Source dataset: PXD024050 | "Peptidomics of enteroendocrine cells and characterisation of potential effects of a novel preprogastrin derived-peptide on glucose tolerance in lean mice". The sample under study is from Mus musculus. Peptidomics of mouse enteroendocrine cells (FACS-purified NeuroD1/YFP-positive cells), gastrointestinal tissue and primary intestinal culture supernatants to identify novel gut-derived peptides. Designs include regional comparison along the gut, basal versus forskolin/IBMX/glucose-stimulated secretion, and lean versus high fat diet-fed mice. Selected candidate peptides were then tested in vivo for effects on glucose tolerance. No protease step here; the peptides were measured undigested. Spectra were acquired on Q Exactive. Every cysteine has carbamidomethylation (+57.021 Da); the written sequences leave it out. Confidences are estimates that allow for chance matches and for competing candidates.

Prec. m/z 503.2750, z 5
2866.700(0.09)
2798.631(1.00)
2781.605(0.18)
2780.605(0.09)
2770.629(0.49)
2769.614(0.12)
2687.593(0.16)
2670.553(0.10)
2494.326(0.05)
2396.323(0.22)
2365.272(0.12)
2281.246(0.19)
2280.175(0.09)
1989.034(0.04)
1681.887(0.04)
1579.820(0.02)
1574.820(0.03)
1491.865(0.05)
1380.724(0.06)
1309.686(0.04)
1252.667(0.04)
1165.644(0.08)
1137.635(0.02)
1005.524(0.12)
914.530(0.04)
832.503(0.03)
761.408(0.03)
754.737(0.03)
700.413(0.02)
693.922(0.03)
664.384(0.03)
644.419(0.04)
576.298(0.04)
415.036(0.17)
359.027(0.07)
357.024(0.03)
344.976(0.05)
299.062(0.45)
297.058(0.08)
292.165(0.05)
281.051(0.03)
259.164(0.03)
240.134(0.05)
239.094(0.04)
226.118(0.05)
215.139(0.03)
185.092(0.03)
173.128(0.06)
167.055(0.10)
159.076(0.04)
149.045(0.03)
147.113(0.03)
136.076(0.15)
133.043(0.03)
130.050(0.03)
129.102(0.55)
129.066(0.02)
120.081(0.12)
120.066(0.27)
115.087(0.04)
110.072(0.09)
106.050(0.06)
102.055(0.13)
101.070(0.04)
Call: YKKGQKVGEFSGANKEKLEASIT [high]
Mods: none
Elemental formula: C111H182N30O36
Monoisotopic mass: 2511.3333 Da
Precursor error: +2.1 ppm
Bonds covered: 8 of 22
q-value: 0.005
Protein's organism: Mus musculus
Measured neutral mass: 2511.339 Da
Order not shown by the fragments: Y1-K2, K3-V7, G8-F10, N14-S21
Fragment annotation: 120.07 -> y1; 292.17 -> b2; 832.50 -> b7; 1165.64 -> b10; 1252.67 -> b11; 1309.69 -> b12; 1380.72 -> b13; 2280.18 -> b21; 102.06 -> y1-18; 215.14 -> y2-18; 1137.64 -> a10; 101.07 -> immonium Q; 120.08 -> immonium F; 136.08 -> immonium Y